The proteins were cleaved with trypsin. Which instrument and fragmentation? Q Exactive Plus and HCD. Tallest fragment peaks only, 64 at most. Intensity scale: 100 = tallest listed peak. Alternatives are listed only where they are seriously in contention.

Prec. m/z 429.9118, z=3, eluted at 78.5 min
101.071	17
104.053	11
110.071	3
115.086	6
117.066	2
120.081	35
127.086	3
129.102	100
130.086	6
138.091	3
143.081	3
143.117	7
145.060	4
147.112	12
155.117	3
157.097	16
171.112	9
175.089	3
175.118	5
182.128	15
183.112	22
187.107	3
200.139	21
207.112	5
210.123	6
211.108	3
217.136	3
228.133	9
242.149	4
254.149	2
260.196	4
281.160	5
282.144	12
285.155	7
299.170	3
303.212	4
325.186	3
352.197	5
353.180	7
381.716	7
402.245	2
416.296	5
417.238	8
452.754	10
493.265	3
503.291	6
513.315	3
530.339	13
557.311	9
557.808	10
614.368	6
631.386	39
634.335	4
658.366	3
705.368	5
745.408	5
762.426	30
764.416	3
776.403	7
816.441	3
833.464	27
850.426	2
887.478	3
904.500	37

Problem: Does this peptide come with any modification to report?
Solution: No, there is none to report.

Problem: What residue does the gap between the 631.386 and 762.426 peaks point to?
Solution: The gap is 131.040, which matches methionine (M), residue mass 131.040.

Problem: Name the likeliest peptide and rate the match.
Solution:
* GVQVAAMTNLRK (99%)

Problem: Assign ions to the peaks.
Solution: 101.071 (Imm-Q); 104.053 (Imm-M); 115.086 (AA-CO internal); 129.102 (a2); 130.086 (y1-NH3); 143.081 (AA internal); 143.117 (VA-CO internal); 147.112 (y1); 157.097 (b2); 171.112 (VA internal); 200.139 (y3-NH3++); 228.133 (VQ internal); 242.149 (VAA internal); 285.155 (b3); 299.170 (QVA internal); 303.212 (y2); 381.716 (y6++); 416.296 (y3); 417.238 (y7++); 452.754 (y8++); 513.315 (y4-NH3); 530.339 (y4); 557.311 (y10-H2O++); 557.808 (y10-NH3++); 631.386 (y5); 762.426 (y6); 816.441 (y7-NH3); 833.464 (y7); 887.478 (y8-NH3); 904.500 (y8)